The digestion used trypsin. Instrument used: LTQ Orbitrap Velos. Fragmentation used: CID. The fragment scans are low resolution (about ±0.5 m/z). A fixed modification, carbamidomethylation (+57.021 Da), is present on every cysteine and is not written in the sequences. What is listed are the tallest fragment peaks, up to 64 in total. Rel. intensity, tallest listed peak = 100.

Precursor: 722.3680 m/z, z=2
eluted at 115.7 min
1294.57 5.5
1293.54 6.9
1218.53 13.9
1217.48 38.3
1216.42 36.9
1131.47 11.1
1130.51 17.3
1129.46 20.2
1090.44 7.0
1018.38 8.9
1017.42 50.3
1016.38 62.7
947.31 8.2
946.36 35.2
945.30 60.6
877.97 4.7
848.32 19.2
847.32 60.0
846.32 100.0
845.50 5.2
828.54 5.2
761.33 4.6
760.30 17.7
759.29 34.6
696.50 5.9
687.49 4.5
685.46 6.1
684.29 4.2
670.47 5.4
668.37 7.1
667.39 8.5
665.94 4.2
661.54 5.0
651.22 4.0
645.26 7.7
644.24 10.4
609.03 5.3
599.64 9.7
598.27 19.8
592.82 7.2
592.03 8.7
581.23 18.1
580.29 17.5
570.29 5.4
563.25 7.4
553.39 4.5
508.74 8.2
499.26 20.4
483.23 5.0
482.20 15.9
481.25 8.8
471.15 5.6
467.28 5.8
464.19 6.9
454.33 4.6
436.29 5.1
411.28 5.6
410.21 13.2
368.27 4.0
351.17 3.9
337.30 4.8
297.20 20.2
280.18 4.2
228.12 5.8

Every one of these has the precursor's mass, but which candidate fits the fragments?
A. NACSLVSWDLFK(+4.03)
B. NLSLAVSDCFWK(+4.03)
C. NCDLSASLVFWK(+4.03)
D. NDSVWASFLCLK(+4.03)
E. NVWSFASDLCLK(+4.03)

Candidate B.

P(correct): 0.99
Marked peaks:
mz,ion
228.12,b2
297.20,b3-H2O
410.21,b4-H2O
464.19,y7-H2O 2+
467.28,y3-NH3
471.15,a5
481.25,b5-H2O
482.20,b5-NH3
483.23,b5-NH3 isotope
499.26,b5
508.74,y8 2+
570.29,a6
580.29,b6-H2O
581.23,b6-NH3
598.27,b6
644.24,y4
667.39,b7-H2O
685.46,b7
759.29,y5
760.30,y5 isotope
846.32,y6
847.32,y6 isotope
945.30,y7
946.36,y7 isotope
1016.38,y8
1017.42,y8 isotope
1090.44,b10-NH3
1129.46,y9
1130.51,y9 isotope
1216.42,y10
1293.54,b11
1294.57,b11 isotope